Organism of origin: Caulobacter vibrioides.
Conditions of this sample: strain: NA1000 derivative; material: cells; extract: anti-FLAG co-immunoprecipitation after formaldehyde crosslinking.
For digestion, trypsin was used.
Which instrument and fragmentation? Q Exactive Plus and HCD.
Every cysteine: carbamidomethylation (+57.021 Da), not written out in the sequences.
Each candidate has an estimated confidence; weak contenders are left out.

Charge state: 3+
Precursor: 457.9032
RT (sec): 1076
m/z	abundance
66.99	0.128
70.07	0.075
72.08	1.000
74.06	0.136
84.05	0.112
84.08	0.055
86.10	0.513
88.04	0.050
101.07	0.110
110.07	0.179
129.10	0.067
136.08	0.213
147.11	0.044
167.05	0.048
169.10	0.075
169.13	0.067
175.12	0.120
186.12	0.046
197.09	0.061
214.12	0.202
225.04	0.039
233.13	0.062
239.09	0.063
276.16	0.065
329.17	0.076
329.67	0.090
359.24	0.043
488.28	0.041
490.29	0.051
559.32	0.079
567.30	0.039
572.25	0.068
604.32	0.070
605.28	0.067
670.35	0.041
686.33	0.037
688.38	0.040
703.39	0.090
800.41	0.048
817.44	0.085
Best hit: GGDRDAIQAEAIR (0.90)
Modified residues: none | Mass error: -1.8 ppm | Share of listed intensity explained: 26% | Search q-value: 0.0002 | From protein: NAD-specific glutamate dehydrogenase GdhZ (gdhZ, A0A0H3C571) | Protein positions: 848-860 | Neutral mass: 1370.688 Da | Residues the ladder does not order: G1-A6, I7-Q8, A11-I12
Annotated peaks: 86.10 immonium L/I | 175.12 y1 | 84.05 immonium E-H2O | 101.07 immonium Q | 559.32 y5 | 572.25 b6 | 88.04 immonium D | 359.24 y3 | 488.28 y4 | 670.35 y6-NH3